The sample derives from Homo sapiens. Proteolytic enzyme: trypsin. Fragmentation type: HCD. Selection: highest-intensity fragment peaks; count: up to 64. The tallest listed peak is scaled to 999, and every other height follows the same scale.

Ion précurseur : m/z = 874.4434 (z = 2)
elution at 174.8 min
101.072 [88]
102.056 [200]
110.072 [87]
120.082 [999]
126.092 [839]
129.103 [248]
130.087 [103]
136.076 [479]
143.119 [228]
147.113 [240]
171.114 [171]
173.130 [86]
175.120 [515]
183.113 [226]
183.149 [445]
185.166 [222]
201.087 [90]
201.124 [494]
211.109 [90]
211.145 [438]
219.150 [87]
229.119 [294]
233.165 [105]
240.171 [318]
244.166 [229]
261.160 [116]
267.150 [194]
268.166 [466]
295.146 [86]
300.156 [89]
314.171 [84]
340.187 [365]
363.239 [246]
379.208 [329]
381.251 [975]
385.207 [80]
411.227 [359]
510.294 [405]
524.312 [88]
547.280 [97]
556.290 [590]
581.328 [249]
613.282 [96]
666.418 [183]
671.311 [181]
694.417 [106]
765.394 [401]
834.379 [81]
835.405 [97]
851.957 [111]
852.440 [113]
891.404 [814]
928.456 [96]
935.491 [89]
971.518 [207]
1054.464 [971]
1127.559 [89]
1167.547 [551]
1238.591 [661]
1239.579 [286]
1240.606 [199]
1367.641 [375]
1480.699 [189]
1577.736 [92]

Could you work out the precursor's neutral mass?
Subtract 1.00728 from the m/z and multiply the result by 2: 1746.872 Da.

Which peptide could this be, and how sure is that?
[+42.0106]-KPLEALYGYDYFAR - 95%

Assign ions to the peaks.
102.056 immonium E; 120.082 immonium F; 136.076 immonium Y; 143.119 a1; 171.114 b1; 175.120 y1; 183.149 internal PL-CO; 201.087 internal EA; 211.145 internal PL; 240.171 a2; 268.166 b2; 314.171 internal LEA; 340.187 internal PLE; 363.239 b3-H2O; 381.251 b3; 411.227 internal PLEA; 510.294 b4; 524.312 internal PLEAL; 556.290 y4; 581.328 b5; 666.418 a6; 671.311 y5; 694.417 b6; 834.379 y6; 891.404 y7; 1054.464 y8; 1167.547 y9; 1238.591 y10; 1367.641 y11; 1480.699 y12

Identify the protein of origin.
Serine hydrolase BPHL (BPHL, Q86WA6), residues 191 to 204.

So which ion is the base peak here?
mz=120.082; ion=immonium F; description=the immonium ion of phenylalanine